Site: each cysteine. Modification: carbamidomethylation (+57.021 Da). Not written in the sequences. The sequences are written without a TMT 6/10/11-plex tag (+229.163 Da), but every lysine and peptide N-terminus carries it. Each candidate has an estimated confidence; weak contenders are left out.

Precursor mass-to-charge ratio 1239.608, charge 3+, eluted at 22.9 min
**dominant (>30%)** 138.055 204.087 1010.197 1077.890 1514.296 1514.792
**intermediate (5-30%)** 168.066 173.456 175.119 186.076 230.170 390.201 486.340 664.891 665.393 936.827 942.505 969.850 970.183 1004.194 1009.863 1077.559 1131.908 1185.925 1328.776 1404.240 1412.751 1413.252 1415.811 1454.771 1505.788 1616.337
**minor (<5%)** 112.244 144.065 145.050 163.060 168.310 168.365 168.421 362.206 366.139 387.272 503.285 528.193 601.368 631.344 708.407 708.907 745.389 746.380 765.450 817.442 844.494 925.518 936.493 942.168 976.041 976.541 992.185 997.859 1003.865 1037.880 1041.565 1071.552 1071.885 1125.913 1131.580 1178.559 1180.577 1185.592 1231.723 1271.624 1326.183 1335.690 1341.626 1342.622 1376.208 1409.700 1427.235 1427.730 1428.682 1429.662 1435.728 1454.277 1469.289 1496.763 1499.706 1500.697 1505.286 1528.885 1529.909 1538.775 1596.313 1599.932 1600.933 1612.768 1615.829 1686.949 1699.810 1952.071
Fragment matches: 1514.792: Y1^2+ isotope | 1010.197: Y1^3+ isotope | 138.055: ox HexNAc fragment | 204.087: ox HexNAc | 1514.296: Y1^2+ | 168.066: ox HexNAc-2H2O | 1413.252: Y0^2+ isotope | 486.340: y4 | 1009.863: Y1^3+ | 1328.776: y10 | 186.076: ox HexNAc-H2O | 1412.751: Y0^2+ | 1077.559: Y2^3+ | 175.119: y1 | 942.505: Y0^3+ isotope | 230.170: cleaved tag | 665.393: y10^2+ isotope | 1415.811: y11 | 664.891: y10^2+ | 390.201: b1 | 631.344: b3 | 976.541: y16^2+ isotope | 366.139: ox HexHexNAc | 601.368: y5 | 708.907: y11^2+ isotope | 817.442: y7 | 1131.580: Y3^3+ | 144.065: ox HexNAc fragment | 503.285: b2 | 708.407: y11^2+ | 528.193: ox Hex2HexNAc | 942.168: Y0^3+ | 1185.592: Y4^3+ | 1528.885: y12 | 1686.949: y14 | 1615.829: Y2^2+ | 976.041: y16^2+ | 1231.723: y9 | 1600.933: y13 isotope | 745.389: b4 | 362.206: a1 | 387.272: y3 | 1409.700: b10 | 1599.932: y13 | 925.518: y15^2+
Interpretation: CLQN[+892.3172]ETYSALSPGKSEDVVLR, 90%
Mods: an N-glycan of composition HexNAc2Hex3 on N4; Molecular formula: C150[13C]8H260N32[15N]2O65S; Bonds covered: 17 of 20; Protein's organism: Homo sapiens; Residues whose order the peaks leave open: G13-K14, S15-E16, V19-L20

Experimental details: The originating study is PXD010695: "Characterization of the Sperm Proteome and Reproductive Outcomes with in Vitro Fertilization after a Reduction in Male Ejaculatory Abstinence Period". Sample source (organism): Homo sapiens. Sperm proteins digested with trypsin; label-free LC-MS/MS proteomics and analysis of lysine modifications (trimethyl, butyryl, propionyl, malonyl). Conditions of this sample: material: sperm from semen; clinical group: normal. Proteins were digested with trypsin. Acquisition details: instrument Orbitrap Fusion, fragmentation HCD.